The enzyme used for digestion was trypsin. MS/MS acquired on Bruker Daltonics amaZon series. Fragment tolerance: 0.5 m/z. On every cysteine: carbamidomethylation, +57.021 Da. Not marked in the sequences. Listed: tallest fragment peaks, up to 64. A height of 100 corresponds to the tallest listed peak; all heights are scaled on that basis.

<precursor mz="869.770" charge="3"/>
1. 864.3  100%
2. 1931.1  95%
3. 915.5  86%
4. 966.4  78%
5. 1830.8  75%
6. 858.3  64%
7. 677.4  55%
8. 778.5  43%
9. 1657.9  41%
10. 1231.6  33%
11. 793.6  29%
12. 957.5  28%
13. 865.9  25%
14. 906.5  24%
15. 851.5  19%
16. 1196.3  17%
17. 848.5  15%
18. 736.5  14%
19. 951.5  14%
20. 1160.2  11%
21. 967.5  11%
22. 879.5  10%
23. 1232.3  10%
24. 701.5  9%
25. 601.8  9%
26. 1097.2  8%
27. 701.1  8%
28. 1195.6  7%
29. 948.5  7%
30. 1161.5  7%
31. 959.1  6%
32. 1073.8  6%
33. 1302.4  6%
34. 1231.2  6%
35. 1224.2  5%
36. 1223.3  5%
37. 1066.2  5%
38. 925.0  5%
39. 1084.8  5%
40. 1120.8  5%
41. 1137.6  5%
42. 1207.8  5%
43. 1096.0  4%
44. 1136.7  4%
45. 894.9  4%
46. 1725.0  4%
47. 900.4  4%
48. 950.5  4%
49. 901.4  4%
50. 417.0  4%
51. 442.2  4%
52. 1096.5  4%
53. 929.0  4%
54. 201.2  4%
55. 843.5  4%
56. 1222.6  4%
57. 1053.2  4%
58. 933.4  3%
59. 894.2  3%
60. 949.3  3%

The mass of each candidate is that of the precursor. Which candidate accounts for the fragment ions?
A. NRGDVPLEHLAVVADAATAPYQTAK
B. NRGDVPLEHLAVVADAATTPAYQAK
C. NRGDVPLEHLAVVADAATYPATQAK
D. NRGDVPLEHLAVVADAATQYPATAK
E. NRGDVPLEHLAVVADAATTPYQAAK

E

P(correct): 0.99
Fragment ions:
201.2	y2-NH3
601.8	b11^2+
677.4	y6
701.1	b13^2+
736.5	b14^2+
778.5	y7
879.5	y8
906.5	b18-H2O^2+
915.5	b18^2+
950.5	y9
957.5	b19-H2O^2+ or b19-NH3^2+
966.4	b19^2+
1096.0	b21^2+
1136.7	y11
1160.2	b22^2+ or y23-H2O^2+
1195.6	b23^2+
1207.8	y12
1231.2	b24^2+
1657.9	b16
1931.1	b19